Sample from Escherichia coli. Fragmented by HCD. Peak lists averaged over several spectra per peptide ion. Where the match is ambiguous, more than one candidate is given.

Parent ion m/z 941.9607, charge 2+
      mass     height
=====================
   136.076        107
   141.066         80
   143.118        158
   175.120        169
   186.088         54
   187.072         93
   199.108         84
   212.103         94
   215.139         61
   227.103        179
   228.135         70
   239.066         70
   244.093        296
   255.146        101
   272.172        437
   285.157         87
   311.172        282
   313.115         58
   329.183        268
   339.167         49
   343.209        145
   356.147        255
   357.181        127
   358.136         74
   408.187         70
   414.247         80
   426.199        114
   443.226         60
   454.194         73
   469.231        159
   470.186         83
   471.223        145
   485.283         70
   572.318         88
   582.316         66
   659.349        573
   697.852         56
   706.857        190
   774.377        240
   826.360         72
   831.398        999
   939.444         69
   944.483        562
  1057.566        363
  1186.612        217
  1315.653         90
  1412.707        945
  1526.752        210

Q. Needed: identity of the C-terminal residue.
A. Arginine [R].

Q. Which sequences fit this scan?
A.
- ADGINPEELLGDSSAAAPR [99%]

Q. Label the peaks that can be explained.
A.
mz,ion
175.120,y1 +R
272.172,y2 +P
343.209,y3 +A
414.247,y4 +A
485.283,y5 +A
572.318,y6 +S
659.349,y7 +S
774.377,y8 +D
831.398,y9 +G
944.483,y10 +L
1057.566,y11 +L
1186.612,y12 +E
1315.653,y13 +E
1412.707,y14 +P
706.857,y14^2
1526.752,y15 +N
187.072,b2 +AD
244.093,b3 +G
357.181,b4 +I
471.223,b5 +N
826.360,b8 +PEE
939.444,b9 +L
255.146,y2-NH3
697.852,y14-H2O^2
339.167,b4-H2O
454.194,b5-NH3
329.183,a4
443.226,a5
199.108,internal PE-CO
212.103,internal NP
227.103,internal PE
228.135,internal IN
285.157,internal GIN
311.172,internal AAAP
356.147,internal PEE
469.231,internal PEEL
470.186,internal NPEE
582.316,internal PEELL

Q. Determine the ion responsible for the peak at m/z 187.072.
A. m/z 187.072 is labelled b2, which refers to the first 2 residues (AD), charge 1+.